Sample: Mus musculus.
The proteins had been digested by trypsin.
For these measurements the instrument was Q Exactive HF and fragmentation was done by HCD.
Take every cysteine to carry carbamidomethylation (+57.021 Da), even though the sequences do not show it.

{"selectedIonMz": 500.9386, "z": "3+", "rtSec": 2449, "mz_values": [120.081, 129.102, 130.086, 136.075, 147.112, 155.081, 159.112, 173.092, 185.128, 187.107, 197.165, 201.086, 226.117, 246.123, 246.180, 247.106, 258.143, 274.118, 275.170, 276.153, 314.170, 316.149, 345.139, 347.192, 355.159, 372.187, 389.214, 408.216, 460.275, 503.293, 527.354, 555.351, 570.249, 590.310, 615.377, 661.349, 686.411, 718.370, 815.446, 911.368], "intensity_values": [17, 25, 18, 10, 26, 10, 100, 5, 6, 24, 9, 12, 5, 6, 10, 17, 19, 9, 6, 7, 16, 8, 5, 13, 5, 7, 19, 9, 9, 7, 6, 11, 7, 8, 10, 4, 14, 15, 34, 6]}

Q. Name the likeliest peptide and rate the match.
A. KIAELMPGASGAEVK [0.99]

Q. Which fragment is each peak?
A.
mz,ion
129.102,y1-H2O
130.086,y1-NH3
147.112,y1
246.180,y2
408.216,y9²⁺
527.354,a5
555.351,b5
590.310,y6
661.349,y7
718.370,y8

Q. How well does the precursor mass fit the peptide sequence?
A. Theoretical m/z = 500.9412, thus error = -5.2 ppm.

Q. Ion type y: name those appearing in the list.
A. y1, y2, y6, y7, y8 and y9.

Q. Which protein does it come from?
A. 26S proteasome regulatory subunit 8 (Psmc5, P62196), residues 346 to 360.